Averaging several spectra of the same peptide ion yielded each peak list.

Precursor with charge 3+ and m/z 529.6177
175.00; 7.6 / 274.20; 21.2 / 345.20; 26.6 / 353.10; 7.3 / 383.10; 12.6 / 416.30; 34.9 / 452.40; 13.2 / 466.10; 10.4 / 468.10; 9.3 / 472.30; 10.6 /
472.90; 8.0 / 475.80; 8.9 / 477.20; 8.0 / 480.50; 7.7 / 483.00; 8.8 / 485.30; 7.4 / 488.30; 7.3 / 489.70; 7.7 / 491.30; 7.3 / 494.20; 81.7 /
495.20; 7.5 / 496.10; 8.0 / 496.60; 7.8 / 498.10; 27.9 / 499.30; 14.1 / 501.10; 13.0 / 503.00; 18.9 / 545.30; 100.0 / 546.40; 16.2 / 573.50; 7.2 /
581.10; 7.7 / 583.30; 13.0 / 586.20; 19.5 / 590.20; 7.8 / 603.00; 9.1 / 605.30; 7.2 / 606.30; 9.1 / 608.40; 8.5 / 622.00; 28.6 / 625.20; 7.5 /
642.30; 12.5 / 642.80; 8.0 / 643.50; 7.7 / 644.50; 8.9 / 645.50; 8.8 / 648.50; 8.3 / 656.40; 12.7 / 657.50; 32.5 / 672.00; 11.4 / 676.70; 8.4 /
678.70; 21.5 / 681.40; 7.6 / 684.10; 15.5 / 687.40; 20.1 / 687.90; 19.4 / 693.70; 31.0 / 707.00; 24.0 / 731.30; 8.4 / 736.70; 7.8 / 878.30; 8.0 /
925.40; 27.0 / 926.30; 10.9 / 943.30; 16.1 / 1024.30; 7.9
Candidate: VLAVEATGDSVEAAVR
Chance of being right: 99%
Molecular formula: C67H115N19O25
Calculated mass: 1585.8312 Da
Matched intensity: 51%
Bonds covered: 11 of 15
From protein: Bifunctional purine biosynthetic protein ADE1 (ade1, P20772)
Residues: 387-402
Taxon: Schizosaccharomyces pombe
What each peak is: {"y5": 545.30, "y4": 416.30, "b14++": 657.50, "b13++": 622.00, "b10-H2O": 925.40, "y3": 345.20, "b15++": 707.00, "y2": 274.20, "b12++": 586.20, "y14++": 687.90, "y10++": 503.00, "y5 iso1": 546.40, "b10": 943.30, "y9++": 452.40, "b6": 583.30, "a7": 656.40, "b4": 383.10, "b10-H2O iso1": 926.30, "b10++": 472.30, "y12++": 603.00, "y6": 644.50, "y7": 731.30, "b14-H2O++": 648.50, "y1": 175.00}

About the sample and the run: This one is from Schizosaccharomyces pombe. The experiment used CID for fragmentation. Fragment tolerance: 0.5 m/z.